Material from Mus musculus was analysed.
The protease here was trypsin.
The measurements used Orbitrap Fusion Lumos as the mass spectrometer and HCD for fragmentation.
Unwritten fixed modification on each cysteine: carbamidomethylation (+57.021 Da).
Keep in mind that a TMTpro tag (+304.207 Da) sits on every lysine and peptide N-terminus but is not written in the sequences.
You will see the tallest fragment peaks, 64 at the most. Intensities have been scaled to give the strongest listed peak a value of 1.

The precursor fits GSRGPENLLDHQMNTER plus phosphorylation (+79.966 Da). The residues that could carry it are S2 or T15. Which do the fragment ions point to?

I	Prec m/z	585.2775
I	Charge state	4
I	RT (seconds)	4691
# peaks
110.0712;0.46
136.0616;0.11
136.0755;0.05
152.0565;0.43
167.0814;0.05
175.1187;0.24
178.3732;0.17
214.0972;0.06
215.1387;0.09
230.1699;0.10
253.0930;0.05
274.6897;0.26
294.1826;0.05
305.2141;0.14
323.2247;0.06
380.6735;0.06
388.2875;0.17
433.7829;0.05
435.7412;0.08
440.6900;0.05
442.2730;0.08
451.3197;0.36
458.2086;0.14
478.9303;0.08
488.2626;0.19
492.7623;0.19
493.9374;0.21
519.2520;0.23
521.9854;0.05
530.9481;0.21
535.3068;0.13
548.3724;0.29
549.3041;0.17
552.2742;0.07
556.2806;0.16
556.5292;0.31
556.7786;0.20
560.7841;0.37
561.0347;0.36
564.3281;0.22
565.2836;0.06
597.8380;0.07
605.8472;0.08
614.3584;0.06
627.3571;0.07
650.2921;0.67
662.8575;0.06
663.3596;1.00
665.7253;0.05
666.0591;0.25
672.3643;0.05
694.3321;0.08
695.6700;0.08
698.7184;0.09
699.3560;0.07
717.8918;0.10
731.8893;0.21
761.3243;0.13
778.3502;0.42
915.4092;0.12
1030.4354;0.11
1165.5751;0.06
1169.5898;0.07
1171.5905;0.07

Localized to S2: GS[+79.9663]RGPENLLDHQMNTER. y4 at 519.2520, y5 at 650.2921 and y6 at 778.3502 can be explained by S2 but not by T15.

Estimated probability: 0.99
Peak identities:
110.0712,immonium H
175.1187,y1
253.0930,int DH
294.1826,b3-H3PO4++
305.2141,intact tag
380.6735,y6-H2O++
435.7412,b6-H3PO4++
458.2086,y7++
492.7623,b7-H3PO4++
519.2520,y4
549.3041,b8-H3PO4++
560.7841,prec-H3PO4++++
561.0347,prec-H3PO4++++ iso1
605.8472,b9-H3PO4++
650.2921,y5
663.3596,b10-H3PO4++
731.8893,b11-H3PO4++
761.3243,y6-NH3
778.3502,y6
915.4092,y7
1030.4354,y8